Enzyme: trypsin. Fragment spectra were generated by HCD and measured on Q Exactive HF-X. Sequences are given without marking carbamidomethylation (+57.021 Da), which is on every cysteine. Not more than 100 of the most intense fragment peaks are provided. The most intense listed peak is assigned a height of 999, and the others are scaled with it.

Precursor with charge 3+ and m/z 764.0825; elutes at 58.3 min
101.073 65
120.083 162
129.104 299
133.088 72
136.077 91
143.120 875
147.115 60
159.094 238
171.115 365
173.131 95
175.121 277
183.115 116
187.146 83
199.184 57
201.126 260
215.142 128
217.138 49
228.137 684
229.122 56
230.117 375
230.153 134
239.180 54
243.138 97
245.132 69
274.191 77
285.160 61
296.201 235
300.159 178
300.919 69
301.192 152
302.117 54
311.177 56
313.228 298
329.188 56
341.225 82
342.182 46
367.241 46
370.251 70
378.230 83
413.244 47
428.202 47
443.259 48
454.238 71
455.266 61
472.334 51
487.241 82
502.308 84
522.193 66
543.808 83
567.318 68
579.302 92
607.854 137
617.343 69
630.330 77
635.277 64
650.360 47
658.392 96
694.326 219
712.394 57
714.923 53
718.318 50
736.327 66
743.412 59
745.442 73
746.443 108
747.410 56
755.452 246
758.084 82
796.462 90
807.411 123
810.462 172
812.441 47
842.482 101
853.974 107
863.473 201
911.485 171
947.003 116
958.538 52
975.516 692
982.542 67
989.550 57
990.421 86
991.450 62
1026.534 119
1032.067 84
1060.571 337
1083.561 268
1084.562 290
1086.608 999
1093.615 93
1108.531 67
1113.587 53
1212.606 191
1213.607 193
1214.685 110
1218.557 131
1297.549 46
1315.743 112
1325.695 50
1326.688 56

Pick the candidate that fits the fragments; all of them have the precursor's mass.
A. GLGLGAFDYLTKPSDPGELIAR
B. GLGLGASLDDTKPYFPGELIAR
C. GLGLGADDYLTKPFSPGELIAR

GLGLGADDYLTKPFSPGELIAR, candidate C. Matching the b and y ions to the spectrum gives 12 for A, 12 for B and 20 for C.

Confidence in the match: 0.99
Annotation: y1+ 175.121, y4+ 472.334, y5++ 301.192, y6+ 658.392, y7+ 755.452, y7++ 378.230, y8+ 842.482, y9+ 989.550, y10+ 1086.608, y10++ 543.808, y11++ 607.854, y12+ 1315.743, y13++ 714.923, y14++ 796.462, y15++ 853.974, y16++ 911.485, y17++ 947.003, y18++ 975.516, y19++ 1032.067, y20++ 1060.571, b2+ 171.115, b3+ 228.137, b4+ 341.225, a2+ 143.120, a4+ 313.228, prec-H2O+++ 758.084, internal-LT-CO 187.146, internal-LT 215.142, internal-PF-CO 217.138, internal-TK 230.153, internal-EL 243.138, internal-PF 245.132, internal-GEL 300.159, internal-GELI 413.244, F immonium 120.083, Y immonium 136.077